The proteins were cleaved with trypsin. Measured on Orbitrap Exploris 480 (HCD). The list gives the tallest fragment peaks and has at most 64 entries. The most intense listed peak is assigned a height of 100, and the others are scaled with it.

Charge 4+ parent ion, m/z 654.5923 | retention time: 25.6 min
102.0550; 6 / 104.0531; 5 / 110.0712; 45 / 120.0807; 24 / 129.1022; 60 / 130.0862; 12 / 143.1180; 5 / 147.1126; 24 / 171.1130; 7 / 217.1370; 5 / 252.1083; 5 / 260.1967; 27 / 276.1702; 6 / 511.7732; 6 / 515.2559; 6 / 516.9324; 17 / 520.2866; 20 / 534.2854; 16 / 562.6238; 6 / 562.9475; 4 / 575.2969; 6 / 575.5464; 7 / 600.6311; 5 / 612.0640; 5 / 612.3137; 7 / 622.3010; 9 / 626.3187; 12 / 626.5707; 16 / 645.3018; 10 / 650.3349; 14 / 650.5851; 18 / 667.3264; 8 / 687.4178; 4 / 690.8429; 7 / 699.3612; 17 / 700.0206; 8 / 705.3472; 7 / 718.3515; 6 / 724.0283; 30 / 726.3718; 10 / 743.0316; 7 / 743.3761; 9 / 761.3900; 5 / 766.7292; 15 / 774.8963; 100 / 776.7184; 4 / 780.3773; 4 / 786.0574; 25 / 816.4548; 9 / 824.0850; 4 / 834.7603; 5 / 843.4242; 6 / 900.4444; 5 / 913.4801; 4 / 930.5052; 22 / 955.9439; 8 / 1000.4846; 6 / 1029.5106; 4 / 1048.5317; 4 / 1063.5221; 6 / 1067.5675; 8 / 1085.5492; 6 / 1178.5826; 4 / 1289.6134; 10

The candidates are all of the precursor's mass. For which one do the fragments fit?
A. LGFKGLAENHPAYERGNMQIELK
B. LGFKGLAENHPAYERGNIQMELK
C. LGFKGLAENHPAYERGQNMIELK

Answer: B

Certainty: 99%
Peak annotations:
147.1126,y1
260.1967,y2
520.2866,y4
690.8429,y11++
726.3718,y12++
774.8963,y13++
516.9324,y13+++
843.4242,y14++
562.6238,y14+++
900.4444,y15++
600.6311,y15+++
1000.4846,y17++
667.3264,y17+++
1085.5492,y19++
724.0283,y19+++
766.7292,y20+++
575.2969,y20++++
612.0640,y21++++
834.7603,y22+++
626.3187,y22++++
171.1130,b2
687.4178,b7
816.4548,b8
930.5052,b9
1067.5675,b10
534.2854,b10++
1048.5317,b19++
699.3612,b19+++
743.0316,b20+++
1178.5826,b21++
786.0574,b21+++
129.1022,y1-H2O
130.0862,y1-NH3
913.4801,b9-NH3
143.1180,a2
650.3349,precursor-NH3++++
252.1083,internal-NH
276.1702,internal-FK
102.0550,Imm-E
104.0531,Imm-M
110.0712,Imm-H
120.0807,Imm-F
575.5464,y20++++ iso1
612.3137,y21++++ iso1
626.5707,y22++++ iso1
650.5851,precursor-NH3++++ iso1